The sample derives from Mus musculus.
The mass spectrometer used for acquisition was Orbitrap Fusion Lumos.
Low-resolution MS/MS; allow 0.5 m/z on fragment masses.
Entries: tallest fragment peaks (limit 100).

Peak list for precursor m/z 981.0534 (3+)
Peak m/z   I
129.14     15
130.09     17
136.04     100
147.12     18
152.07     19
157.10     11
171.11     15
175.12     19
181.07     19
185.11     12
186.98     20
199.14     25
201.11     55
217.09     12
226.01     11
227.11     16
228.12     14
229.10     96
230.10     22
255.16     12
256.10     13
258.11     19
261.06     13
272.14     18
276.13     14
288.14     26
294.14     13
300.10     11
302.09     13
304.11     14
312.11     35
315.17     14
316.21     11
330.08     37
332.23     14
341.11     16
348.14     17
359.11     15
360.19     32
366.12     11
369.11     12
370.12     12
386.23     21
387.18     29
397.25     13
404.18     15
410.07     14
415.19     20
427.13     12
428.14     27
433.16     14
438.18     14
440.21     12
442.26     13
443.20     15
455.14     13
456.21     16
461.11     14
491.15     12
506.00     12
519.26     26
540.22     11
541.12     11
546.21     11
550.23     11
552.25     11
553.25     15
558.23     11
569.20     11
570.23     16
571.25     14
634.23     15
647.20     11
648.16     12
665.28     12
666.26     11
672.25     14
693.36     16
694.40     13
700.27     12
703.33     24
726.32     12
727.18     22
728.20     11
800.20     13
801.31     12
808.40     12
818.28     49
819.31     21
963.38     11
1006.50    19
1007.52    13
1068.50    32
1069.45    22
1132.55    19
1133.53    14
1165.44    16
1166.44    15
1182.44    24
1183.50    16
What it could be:
1. VEMMSEAALNGNGEDLNSYDS[+79.9663]DDQEK: near certain
Formula: C114H178N31O54PS2
Monoisotopic mass: 2940.1314 Da
Source protein: CAP-Gly domain-containing linker protein 1 (Clip1, Q922J3)
Protein positions: 1297-1322
Measured neutral mass: 2940.138 Da
Peak identities: 136.04 [immonium Y], 229.10 [b2], 201.11 [a2], 818.28 [y7-H3PO4], 1068.50 [y9-H3PO4], 360.19 [b3], 519.26 [y4], 703.33 [y6-H3PO4], 1182.44 [y10-H3PO4 or y21 2+], 1069.45 [y9-H3PO4 M+1], 386.23 [y3-H2O], 147.12 [y1], 129.14 [y1-H2O], 634.23 [y5], 404.18 [y3], 332.23 [a3], 276.13 [y2], 491.15 [b4]